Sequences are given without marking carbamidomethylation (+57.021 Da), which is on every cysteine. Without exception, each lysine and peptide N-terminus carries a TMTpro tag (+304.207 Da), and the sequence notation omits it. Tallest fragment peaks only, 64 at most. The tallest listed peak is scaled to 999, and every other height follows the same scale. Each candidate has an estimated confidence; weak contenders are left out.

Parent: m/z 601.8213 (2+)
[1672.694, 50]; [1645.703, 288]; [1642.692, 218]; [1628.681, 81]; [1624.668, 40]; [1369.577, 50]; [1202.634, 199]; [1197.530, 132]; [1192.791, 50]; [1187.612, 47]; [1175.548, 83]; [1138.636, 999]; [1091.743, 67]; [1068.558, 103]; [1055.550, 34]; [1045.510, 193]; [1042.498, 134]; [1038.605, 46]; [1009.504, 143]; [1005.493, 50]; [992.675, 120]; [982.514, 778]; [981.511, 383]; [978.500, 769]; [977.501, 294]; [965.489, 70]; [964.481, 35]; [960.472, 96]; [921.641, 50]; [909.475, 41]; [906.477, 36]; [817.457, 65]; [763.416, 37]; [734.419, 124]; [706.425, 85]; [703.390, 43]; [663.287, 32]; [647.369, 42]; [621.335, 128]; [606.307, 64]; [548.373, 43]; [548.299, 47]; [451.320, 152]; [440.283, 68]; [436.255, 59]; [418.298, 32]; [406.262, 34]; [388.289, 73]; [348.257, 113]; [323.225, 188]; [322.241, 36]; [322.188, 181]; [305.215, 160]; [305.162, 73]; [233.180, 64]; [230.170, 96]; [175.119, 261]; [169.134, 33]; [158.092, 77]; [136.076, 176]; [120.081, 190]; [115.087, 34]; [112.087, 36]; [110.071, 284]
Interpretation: MQGLM(+15.99)FR (90%)
Molecular formula: C46[13C]7H88N12[15N]2O13S2 | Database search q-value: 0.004 | From protein: Protein FAM136A (Fam136a, B0BN94) | Observed mass: 1201.628 Da | Order not shown by the fragments: Q2-G3
Matched peaks: [(112.087, "imm. R-NH3"), (120.081, "imm. F"), (158.092, "y1-NH3"), (175.119, "y1"), (305.162, "y2-NH3"), (305.215, "whole tag"), (322.188, "y2"), (436.255, "b1"), (621.335, "b3"), (703.390, "y6-CH4SO"), (706.425, "a4"), (734.419, "b4"), (817.457, "b5-CH4SO"), (1202.634, "p")]

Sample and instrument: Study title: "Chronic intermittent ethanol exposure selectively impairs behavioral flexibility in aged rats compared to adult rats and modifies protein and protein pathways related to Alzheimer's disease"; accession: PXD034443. The sample derives from Rattus norvegicus. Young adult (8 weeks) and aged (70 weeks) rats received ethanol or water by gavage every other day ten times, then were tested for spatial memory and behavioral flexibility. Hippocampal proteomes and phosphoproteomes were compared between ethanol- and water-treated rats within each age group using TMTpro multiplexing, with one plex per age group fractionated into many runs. Recorded for this sample: material: hippocampus; time: aged (70 weeks old at start); tmt mix: ethanol gavage and water gavage rats; fraction: 12. Peptides were generated by digestion with trypsin. Measurements were performed with Q Exactive HF as the instrument.